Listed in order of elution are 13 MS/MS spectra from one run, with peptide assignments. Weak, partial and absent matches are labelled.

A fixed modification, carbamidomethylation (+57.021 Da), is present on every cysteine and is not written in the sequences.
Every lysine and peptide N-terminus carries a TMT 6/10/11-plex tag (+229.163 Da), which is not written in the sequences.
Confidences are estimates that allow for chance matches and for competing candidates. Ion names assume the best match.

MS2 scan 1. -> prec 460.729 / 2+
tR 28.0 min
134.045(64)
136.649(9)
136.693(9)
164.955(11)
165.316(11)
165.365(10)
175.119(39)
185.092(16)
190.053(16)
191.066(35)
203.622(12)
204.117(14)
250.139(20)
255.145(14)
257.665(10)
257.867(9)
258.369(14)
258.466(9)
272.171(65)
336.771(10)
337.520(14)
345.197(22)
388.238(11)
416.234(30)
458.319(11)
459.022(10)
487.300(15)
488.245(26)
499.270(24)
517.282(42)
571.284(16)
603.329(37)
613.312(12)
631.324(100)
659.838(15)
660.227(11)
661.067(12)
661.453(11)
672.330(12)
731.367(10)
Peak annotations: none made
Peptide: no reliable match

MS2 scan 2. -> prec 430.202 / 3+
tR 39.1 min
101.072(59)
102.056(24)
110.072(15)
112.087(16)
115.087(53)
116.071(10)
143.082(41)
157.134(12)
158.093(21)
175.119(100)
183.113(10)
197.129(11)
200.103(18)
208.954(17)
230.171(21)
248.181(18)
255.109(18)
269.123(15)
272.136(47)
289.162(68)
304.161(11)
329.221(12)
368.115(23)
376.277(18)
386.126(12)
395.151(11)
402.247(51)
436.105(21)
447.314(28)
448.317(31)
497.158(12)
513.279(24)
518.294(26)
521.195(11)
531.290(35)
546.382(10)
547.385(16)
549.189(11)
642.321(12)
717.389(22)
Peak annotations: none made
Peptide: unassigned

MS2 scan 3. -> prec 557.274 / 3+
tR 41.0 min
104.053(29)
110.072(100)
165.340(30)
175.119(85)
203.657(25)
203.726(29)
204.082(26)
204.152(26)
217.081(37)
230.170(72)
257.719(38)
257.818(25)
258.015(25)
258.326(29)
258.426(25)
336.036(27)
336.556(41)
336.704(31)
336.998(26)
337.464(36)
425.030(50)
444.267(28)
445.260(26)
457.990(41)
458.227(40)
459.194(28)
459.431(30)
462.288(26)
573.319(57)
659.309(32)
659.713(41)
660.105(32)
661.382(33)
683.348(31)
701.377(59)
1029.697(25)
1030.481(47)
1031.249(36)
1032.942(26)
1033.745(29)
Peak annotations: none made
Peptide: unassigned

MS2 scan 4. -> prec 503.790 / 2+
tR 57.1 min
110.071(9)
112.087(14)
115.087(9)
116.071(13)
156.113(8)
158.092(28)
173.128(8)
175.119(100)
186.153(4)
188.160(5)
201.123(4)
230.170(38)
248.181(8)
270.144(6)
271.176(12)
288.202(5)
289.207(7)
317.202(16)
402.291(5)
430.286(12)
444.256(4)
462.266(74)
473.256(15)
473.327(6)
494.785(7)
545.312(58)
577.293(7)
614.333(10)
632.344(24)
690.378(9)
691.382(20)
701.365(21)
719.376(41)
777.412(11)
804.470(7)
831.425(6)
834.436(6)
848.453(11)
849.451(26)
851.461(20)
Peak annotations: 175.119 [y1], 288.202 [y2], 462.266 [y4], 577.293 [y5], 690.378 [y6], 317.202 [b1], 430.286 [b2], 545.312 [b3], 632.344 [b4], 719.376 [b5], 158.092 [y1-NH3], 271.176 [y2-NH3], 444.256 [y4-H2O], 614.333 [b4-H2O], 701.365 [b5-H2O], 289.207 [a1], 402.291 [a2], 691.382 [a5], 494.785 [parent-H2O++], 173.128 [int SL-CO], 201.123 [int SL], 112.087 [imm R-NH3], 230.170 [tag ion]
Peptide: SLDSSLR [95%]
Monoisotopic mass: 1005.5658 Da; Intensity explained: 76%

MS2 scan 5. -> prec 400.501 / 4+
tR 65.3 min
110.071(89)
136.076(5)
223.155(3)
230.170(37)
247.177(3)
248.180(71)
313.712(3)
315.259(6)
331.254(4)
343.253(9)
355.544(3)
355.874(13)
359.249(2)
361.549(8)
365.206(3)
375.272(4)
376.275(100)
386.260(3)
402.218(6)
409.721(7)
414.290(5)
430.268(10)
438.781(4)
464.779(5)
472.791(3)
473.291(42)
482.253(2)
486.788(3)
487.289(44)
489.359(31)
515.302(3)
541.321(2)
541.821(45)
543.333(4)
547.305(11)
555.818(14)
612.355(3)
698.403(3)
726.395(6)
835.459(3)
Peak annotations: 376.275 [y1], 489.359 [y2], 313.712 [y3++], 386.260 [b3++], 487.289 [b5++], 555.818 [b6++], 612.355 [b7++], 359.249 [y1-NH3], 547.305 [b6-NH3++], 110.071 [imm H], 230.170 [tag ion]
Peptide: SKPSDHIK [50%]; else QEEKHLK [20%]; else none of these [30%]

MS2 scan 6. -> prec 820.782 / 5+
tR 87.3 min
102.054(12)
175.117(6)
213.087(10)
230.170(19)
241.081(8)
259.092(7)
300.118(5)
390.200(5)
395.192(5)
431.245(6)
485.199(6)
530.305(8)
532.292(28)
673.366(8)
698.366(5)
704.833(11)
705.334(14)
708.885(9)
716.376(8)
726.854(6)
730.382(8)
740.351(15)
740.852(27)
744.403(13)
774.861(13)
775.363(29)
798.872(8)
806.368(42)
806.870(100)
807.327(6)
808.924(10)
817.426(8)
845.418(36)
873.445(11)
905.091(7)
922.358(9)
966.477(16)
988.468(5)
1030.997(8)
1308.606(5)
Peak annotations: none made
Peptide: unassigned

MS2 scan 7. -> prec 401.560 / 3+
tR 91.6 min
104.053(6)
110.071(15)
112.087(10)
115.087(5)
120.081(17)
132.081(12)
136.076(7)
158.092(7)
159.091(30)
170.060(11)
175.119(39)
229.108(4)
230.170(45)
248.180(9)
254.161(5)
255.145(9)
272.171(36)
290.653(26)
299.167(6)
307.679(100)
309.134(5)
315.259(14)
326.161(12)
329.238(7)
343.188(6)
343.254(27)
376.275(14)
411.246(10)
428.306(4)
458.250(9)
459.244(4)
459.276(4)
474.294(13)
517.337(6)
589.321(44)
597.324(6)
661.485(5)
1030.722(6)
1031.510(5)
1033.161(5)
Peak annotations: 175.119 [y1], 272.171 [y2], 307.679 [y4++], 343.254 [b1], 474.294 [b2], 589.321 [b3], 158.092 [y1-NH3], 254.161 [y2-H2O], 255.145 [y2-NH3], 411.246 [y3-NH3], 597.324 [y4-NH3], 299.167 [y4-NH3++], 315.259 [a1], 343.188 [int WR], 104.053 [imm M], 112.087 [imm R-NH3], 159.091 [imm W], 230.170 [tag ion]
Peptide: IMDWRPR [85%]; else none of these [15%]
Monoisotopic mass: 1201.6593 Da; Intensity explained: 68%

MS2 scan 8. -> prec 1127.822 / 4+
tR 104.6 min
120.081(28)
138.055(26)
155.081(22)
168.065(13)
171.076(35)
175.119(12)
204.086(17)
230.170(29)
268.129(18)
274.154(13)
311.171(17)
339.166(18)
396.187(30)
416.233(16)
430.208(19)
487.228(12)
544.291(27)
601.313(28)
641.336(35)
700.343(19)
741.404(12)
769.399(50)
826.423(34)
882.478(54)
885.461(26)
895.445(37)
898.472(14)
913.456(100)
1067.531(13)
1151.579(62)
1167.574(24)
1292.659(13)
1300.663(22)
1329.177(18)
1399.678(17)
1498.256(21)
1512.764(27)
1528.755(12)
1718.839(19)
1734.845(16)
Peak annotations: none made
Peptide: no peptide assigned

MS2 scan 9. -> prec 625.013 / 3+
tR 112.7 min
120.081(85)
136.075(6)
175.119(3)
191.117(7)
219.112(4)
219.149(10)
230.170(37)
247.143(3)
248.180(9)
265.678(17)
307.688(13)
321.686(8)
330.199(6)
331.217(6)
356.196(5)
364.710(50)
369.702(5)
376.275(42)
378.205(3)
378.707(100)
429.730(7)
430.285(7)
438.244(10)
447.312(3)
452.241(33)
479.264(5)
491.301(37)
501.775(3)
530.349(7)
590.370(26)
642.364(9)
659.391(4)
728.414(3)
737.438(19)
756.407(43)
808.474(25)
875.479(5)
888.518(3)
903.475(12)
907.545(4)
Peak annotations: none made
Peptide: none found

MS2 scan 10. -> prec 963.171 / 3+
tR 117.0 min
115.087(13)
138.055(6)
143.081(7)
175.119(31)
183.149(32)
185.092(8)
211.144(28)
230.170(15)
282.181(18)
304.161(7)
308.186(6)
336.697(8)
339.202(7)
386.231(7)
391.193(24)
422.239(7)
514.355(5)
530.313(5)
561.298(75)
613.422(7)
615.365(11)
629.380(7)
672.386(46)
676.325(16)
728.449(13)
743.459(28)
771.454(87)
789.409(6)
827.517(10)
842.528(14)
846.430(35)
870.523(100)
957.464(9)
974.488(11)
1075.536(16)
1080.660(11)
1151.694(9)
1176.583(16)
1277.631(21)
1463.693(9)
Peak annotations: none made
Peptide: no peptide assigned

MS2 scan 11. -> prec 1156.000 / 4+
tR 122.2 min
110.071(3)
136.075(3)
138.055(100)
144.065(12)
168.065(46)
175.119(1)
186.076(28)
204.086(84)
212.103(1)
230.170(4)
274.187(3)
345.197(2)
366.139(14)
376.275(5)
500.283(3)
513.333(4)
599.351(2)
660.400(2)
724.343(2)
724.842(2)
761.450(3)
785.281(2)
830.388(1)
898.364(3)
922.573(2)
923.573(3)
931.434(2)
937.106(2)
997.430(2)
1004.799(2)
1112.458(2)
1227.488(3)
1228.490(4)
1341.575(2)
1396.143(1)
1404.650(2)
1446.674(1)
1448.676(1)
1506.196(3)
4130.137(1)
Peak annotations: none made
Peptide: not identified

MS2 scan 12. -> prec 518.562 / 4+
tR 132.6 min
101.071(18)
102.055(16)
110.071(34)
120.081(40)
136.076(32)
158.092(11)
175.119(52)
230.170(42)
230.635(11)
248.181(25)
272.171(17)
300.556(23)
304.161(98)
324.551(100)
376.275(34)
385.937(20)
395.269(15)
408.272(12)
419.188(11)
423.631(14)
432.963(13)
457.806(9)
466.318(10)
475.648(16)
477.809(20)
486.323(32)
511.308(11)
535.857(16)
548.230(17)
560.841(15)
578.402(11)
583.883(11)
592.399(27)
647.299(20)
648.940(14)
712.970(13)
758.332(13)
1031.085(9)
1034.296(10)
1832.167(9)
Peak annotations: 175.119 [y1], 304.161 [y2], 548.230 [y4], 647.299 [y5], 592.399 [b6++], 395.269 [b6+++], 648.940 [b7++], 432.963 [b7+++], 712.970 [b8++], 475.648 [b8+++], 158.092 [y1-NH3], 758.332 [y6-NH3], 583.883 [b6-NH3++], 101.071 [imm Q], 102.055 [imm E], 230.170 [tag ion]
Peptide: RLKEVVLQVDEER [85%]; else none of these [15%]
Monoisotopic mass: 2070.2203 Da; Intensity explained: 43%

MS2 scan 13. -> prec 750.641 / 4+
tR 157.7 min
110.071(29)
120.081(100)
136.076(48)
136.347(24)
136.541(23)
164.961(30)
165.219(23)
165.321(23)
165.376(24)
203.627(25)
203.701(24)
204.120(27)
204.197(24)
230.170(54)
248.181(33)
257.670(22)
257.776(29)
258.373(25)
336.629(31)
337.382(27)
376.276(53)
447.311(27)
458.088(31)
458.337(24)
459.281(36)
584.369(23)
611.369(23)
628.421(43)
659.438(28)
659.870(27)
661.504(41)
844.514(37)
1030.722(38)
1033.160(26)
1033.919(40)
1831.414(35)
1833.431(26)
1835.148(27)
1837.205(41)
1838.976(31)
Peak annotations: none made
Peptide: none found

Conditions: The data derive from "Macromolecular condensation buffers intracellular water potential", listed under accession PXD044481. The sample originates from Mus musculus. Conditions of this sample: material: primary lung fibroblasts; tmt channels: control, hypoosmotic, hyperosmotic, low temperature, high temperature (duplicates) mixed in one run. Protein cleavage by trypsin. Peptides were fragmented with HCD and the spectra were recorded on Q Exactive.